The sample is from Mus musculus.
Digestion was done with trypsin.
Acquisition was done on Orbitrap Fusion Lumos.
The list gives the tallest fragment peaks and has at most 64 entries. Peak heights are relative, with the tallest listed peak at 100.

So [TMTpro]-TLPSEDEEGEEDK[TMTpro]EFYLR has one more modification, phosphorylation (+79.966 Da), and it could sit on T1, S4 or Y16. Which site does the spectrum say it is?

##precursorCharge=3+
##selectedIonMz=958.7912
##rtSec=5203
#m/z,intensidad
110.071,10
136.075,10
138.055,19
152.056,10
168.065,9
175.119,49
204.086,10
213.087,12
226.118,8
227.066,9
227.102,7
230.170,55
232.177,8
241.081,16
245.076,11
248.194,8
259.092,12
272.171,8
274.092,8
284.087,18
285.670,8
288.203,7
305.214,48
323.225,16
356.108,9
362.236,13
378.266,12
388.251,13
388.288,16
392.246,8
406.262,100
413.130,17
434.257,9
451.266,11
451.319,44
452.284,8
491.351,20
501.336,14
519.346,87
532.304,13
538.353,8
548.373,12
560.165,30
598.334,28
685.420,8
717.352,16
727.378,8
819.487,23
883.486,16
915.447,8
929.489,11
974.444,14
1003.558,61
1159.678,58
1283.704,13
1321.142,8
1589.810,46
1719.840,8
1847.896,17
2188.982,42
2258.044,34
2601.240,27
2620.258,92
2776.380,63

Judged by b(1) at 406.262 and b(2) at 519.346, the fit is to S4 and not to T1. Localization to S4 is in line with y(4) at 598.334, y(6) at 1159.678 and y(10) at 1589.810; localization to Y16 is not. Site = S4; peptide = [TMTpro]-TLPS[Phospho]EDEEGEEDK[TMTpro]EFYLR.

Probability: 0.99
Peak annotations: {"Imm-Y": 136.08, "y(1)": 175.12, "y(2)": 288.20, "cleaved tag": 305.21, "a(1)": 378.27, "b(1)": 406.26, "y(3)": 451.27, "a(2)": 491.35, "b(2)-H2O": 501.34, "b(2)": 519.35, "y(4)": 598.33, "b(4)-H3PO4": 685.42, "y(5)": 727.38, "y(12)-H2O^2+": 915.45, "b(6)-H3PO4": 929.49, "y(6)": 1159.68, "y(10)": 1589.81, "y(12)": 1847.90, "y(16)-H3PO4": 2258.04}